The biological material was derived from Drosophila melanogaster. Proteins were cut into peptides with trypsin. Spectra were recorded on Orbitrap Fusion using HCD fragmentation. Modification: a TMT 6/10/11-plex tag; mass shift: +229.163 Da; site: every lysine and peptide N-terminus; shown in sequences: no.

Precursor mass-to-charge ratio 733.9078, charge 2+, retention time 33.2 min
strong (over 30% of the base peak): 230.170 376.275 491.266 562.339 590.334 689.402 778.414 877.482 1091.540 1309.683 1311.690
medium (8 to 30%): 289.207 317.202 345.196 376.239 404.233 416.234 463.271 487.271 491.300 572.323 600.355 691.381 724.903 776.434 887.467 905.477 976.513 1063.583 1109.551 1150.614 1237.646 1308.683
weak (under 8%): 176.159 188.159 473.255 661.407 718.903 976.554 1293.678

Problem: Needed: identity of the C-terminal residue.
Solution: Lysine [K].

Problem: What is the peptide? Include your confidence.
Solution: SSSVVSEADK [confident, 99%]

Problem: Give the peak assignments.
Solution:
376.275  y1
491.300  y2
562.339  y3
691.381  y4
778.414  y5
877.482  y6
976.554  y7
1063.583  y8
1150.614  y9
317.202  b1
404.233  b2
491.266  b3
590.334  b4
689.402  b5
776.434  b6
905.477  b7
976.513  b8
1091.540  b9
473.255  b3-H2O
572.323  b4-H2O
887.467  b7-H2O
289.207  a1
376.239  a2
463.271  a3
661.407  a5
724.903  precursor-H2O^2
230.170  whole tag

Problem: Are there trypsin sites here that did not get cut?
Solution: None.

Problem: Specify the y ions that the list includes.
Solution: y1, y2, y3, y4, y5, y6, y7, y8 and y9.